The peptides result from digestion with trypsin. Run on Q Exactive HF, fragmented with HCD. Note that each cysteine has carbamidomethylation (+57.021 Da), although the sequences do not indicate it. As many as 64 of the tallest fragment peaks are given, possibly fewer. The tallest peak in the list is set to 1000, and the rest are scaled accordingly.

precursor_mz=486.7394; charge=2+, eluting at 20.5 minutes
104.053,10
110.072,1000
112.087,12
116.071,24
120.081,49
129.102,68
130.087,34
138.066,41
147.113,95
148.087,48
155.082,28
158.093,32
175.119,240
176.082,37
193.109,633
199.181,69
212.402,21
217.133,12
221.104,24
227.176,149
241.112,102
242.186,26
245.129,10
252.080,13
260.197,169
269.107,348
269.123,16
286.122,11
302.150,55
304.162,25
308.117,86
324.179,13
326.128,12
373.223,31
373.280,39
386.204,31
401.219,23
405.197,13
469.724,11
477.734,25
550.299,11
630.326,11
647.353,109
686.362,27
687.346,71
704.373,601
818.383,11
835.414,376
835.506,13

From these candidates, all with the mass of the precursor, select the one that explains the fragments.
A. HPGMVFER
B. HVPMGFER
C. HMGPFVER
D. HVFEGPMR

Which one? C, HMGPFVER. The matched b and y ions number 4 for A, 3 for B, 9 for C and 2 for D.

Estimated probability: 99%
Annotation:
- 104.053: imm(M)
- 110.072: imm(H)
- 112.087: imm(R-17)
- 120.081: imm(F)
- 155.082: int. GP
- 158.093: y1-17
- 175.119: y1
- 217.133: int. PF-28
- 241.112: a2
- 245.129: int. PF
- 269.107: b2
- 286.122: int. MGP
- 302.150: int. GPF
- 304.162: y2
- 308.117: b3-18
- 324.179: y5(2+)
- 326.128: b3
- 386.204: y3-17
- 401.219: int. GPFV
- 477.734: prec-18(2+)
- 550.299: y4
- 630.326: y5-17
- 647.353: y5
- 686.362: y6-18
- 687.346: y6-17
- 704.373: y6
- 818.383: y7-17
- 835.414: y7